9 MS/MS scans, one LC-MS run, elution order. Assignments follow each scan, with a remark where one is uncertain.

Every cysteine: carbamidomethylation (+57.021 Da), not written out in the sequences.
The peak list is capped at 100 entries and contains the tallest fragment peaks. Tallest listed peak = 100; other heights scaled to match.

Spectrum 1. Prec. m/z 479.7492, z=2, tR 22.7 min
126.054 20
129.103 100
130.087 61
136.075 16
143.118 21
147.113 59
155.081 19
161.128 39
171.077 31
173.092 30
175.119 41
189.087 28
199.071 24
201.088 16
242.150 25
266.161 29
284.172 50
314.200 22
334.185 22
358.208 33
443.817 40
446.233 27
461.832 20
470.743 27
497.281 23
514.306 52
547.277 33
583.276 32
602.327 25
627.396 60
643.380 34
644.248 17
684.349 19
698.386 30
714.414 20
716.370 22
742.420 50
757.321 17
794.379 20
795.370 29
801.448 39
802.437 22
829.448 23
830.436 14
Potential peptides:
- ESDIRPNK (prob. 98%)
Theoretical neutral mass: 957.4880 Da; Precursor error: -4.3 ppm; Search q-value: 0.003
Labelled peaks:
129.103: y1-H2O+
130.087: y1-NH3+
147.113: y1+
189.087: a2+
199.071: b2-H2O+
314.200: y5++
358.208: y3+
470.743: parent-H2O++
497.281: y4-NH3+
514.306: y4+
583.276: b5-H2O+
627.396: y5+
742.420: y6+
794.379: b7-H2O+
795.370: b7-NH3+
829.448: y7+

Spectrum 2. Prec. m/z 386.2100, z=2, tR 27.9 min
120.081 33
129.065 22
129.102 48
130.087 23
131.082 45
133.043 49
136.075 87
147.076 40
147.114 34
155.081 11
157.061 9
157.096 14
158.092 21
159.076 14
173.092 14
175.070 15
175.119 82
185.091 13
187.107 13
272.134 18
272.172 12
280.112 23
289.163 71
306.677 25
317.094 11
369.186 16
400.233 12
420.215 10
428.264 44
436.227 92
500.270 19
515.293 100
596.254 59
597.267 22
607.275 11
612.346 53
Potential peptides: no peptide assigned

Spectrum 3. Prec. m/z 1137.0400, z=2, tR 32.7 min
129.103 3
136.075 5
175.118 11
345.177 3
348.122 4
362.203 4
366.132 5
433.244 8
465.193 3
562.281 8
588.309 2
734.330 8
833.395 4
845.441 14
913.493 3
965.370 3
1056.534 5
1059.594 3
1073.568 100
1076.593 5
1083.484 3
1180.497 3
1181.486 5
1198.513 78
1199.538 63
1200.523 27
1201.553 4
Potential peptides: not identified

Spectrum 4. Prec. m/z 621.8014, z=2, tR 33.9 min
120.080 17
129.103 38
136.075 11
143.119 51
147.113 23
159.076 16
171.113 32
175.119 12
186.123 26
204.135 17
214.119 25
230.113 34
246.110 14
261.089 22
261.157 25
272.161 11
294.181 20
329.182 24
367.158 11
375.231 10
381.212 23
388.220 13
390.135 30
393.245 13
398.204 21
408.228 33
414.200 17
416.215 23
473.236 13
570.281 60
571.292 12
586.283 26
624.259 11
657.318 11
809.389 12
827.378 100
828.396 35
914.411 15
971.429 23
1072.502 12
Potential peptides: no peptide assigned

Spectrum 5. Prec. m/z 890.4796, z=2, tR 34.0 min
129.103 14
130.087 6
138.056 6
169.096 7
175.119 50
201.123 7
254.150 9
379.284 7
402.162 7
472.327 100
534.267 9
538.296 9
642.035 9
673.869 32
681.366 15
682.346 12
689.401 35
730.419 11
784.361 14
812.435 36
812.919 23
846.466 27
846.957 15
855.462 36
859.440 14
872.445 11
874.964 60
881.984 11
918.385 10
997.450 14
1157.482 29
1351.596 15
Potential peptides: unassigned

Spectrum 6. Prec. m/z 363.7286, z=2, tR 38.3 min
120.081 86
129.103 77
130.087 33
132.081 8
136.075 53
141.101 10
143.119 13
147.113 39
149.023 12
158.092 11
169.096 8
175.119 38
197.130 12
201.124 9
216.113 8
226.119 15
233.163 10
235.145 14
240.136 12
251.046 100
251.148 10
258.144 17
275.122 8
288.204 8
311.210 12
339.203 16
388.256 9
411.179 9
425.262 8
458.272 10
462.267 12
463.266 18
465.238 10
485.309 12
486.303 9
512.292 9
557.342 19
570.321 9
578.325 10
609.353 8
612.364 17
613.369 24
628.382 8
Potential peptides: unassigned

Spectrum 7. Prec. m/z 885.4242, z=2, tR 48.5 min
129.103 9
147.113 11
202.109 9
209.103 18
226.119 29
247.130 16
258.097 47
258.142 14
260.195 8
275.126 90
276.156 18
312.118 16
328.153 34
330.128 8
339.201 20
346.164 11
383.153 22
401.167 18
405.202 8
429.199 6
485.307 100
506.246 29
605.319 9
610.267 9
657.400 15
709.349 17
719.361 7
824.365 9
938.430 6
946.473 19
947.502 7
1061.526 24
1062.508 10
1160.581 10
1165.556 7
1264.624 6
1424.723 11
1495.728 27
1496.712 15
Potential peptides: unidentified

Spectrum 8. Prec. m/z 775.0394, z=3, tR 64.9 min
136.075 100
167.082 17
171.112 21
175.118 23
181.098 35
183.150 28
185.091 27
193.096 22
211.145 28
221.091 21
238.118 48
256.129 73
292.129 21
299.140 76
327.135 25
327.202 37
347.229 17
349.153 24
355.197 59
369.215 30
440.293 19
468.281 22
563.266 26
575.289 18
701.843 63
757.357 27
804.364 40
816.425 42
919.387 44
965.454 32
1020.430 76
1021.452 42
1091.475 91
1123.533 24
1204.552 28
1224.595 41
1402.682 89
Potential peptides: no peptide assigned

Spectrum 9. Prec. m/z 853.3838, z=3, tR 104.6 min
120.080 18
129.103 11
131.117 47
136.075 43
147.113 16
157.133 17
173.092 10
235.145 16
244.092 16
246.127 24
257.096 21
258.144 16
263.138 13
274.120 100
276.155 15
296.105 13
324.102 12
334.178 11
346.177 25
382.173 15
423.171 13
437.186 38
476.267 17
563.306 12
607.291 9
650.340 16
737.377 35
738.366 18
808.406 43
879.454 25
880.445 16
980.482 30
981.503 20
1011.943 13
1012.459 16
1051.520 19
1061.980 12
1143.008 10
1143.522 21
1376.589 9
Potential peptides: unknown

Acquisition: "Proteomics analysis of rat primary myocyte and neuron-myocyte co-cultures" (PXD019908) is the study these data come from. This one is from Rattus norvegicus. Cell lysates run briefly into SDS-PAGE, in-gel reduction, alkylation and trypsin digestion; nanoLC on 50 cm C18 column with 2 h gradient, Q Exactive label-free DDA. Experimental condition: material: neonatal cardiomyocyte and sympathetic neuron co-culture cells; treatment: co-culture with sympathetic stellate neurons. Digestion: trypsin. The spectra were recorded on Q Exactive.